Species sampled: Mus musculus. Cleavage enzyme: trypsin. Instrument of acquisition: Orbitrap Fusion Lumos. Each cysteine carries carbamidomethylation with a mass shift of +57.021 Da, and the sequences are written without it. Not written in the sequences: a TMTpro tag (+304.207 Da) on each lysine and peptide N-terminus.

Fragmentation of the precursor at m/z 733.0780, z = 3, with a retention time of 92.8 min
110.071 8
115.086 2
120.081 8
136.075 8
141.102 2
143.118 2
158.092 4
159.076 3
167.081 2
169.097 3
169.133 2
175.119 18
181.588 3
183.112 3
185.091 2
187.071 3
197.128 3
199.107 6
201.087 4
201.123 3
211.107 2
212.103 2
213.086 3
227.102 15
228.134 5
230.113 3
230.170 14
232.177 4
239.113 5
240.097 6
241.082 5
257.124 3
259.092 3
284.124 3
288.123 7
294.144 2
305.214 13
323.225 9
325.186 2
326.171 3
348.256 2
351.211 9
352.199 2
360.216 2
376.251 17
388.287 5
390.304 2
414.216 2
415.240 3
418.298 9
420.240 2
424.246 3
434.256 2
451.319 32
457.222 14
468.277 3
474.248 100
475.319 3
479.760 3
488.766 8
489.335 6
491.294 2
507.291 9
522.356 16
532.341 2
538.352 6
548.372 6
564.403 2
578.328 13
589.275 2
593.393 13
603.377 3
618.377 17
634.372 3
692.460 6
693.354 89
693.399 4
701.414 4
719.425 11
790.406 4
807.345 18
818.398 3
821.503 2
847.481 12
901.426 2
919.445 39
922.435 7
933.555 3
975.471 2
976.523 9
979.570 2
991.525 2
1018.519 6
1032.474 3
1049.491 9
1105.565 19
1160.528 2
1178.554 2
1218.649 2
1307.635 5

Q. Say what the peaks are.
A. 451.319 y1 +K, 522.356 y2 +A, 593.393 y3 +A, 692.460 y4 +V, 821.503 y5 +E, 979.570 y7 +SA, 418.298 b1 +L, 489.335 b2 +A, 618.377 b3 +E, 719.425 b4 +T, 847.481 b5 +Q, 976.523 b6 +E, 1105.565 b7 +E, 1218.649 b8 +I, 701.414 b4-18, 390.304 a1, 305.214 whole tag

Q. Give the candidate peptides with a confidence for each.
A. LAETQEEISAEVAAK
Match confidence: firm
Likely interfering peptide: AMADPEVQQIMSDPAMR, 3+, precursor 732.03. Ions: 175.119 y1, 474.248 y4, 507.291 b2, 578.328 b3, 589.275 y5, 693.354 b4, 790.406 b5, 807.345 y7, 919.445 b6, 1018.519 b7